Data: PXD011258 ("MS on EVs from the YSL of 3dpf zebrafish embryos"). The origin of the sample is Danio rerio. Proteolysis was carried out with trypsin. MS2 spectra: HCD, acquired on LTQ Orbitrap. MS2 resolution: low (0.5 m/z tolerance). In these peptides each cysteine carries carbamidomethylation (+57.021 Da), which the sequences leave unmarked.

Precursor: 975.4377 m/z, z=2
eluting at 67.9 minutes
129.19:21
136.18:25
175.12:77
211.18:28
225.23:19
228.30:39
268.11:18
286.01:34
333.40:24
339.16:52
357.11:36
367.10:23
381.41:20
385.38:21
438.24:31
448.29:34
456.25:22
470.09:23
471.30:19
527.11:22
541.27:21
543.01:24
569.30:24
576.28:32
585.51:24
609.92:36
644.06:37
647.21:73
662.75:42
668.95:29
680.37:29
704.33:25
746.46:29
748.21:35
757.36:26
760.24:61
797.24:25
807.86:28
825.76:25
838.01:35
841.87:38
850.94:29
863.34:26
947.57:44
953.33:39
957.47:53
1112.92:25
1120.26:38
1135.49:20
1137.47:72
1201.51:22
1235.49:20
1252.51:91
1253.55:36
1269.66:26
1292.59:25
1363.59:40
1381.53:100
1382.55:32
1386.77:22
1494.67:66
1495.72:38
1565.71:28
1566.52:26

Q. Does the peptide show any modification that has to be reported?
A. None.

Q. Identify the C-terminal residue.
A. Arginine, i.e. R.

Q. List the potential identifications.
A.
* EVGVALEDCGCLAQDASR - 99%

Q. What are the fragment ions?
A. {"y1": 175.12, "b2-H2O": 211.18, "b3-H2O": 268.11, "b3": 286.01, "y3": 333.40, "b4-H2O": 367.10, "b4": 385.38, "b5-H2O": 438.24, "y4": 448.29, "b5": 456.25, "a6": 541.27, "b6": 569.30, "y5": 576.28, "y6": 647.21, "b7-H2O": 680.37, "y13^2": 748.21, "y7": 760.24, "y10": 1137.47, "y11-NH3": 1235.49, "y11": 1252.51, "y11 iso1": 1253.55, "y12": 1381.53, "y12 iso1": 1382.55, "y13": 1494.67, "y13 iso1": 1495.72, "y14": 1565.71, "y14 iso1": 1566.52}

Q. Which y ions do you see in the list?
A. y1, y3, y4, y5, y6, y7, y10, y11, y12, y13 and y14.

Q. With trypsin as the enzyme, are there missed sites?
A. Missed sites: 0.

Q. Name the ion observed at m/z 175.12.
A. m/z 175.12 corresponds to y1, i.e. the last residue (R), charge 1+.